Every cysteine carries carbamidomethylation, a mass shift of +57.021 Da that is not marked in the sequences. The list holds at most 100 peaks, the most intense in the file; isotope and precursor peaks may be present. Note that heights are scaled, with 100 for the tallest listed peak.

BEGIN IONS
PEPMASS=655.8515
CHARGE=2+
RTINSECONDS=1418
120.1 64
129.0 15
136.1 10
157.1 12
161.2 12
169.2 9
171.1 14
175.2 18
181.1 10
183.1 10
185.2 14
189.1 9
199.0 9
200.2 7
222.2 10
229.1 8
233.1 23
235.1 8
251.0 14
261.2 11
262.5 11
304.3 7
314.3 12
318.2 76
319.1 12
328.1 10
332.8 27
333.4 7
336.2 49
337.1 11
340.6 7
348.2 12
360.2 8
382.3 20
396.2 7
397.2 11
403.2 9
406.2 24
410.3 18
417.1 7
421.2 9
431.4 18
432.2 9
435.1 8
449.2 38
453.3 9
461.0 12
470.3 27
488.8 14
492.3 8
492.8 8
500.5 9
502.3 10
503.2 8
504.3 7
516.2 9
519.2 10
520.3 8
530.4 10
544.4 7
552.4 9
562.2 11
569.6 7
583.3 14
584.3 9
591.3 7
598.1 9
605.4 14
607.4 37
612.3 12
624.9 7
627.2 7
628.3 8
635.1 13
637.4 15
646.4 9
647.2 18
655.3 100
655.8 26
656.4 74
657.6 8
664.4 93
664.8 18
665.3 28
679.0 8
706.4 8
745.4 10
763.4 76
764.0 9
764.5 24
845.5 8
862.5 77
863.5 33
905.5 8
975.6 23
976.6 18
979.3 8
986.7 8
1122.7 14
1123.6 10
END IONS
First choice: TSFLVVGHHTGR
Reliability: secure, 99%
Monoisotopic mass: 1309.6891 Da
Precursor mass error: -0.5 ppm
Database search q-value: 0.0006
Protein: Replication factor C subunit 1 (CHLRE_12g521200v5, A0A2K3D450)
Location: 429-440
Organism: Chlamydomonas reinhardtii
Neutral mass: 1309.688 Da
Residues the ladder does not order: H9-G11
Ions assigned: y1 +R 175.2; y4 +HTG 470.3; y5 +H 607.4; y6 +G 664.4; y6^2 332.8; y7 +V 763.4; y7^2 382.3; y8 +V 862.5; y9 +L 975.6; y10 +F 1122.7; y11^2 +S 605.4; b2 +TS 189.1; b3 +F 336.2; b4 +L 449.2; y4-17 453.3; y7-18 745.4; y8-17 845.5; b2-18 171.1; b3-18 318.2; b5-18 530.4; a2 161.2; a4 or b8^2 421.2; Imm-F 120.1; y8 M+1 863.5; y9 M+1 976.6; y10 M+1 1123.6

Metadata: The sample is from Chlamydomonas reinhardtii. Recorded for this sample: material: cells; genotype: expressing Venus-3xFLAG-tagged chloroplast protein; treatment: anti-FLAG affinity purification; medium: TP medium, air bubbling, 150 umol photons m-2 s-1 light; extract: FLAG pull-down eluate, in-gel tryptic digest. Proteins were proteolysed with trypsin. Mass spectrometer: Orbitrap Fusion Lumos. Low-resolution MS/MS; allow 0.5 m/z on fragment masses.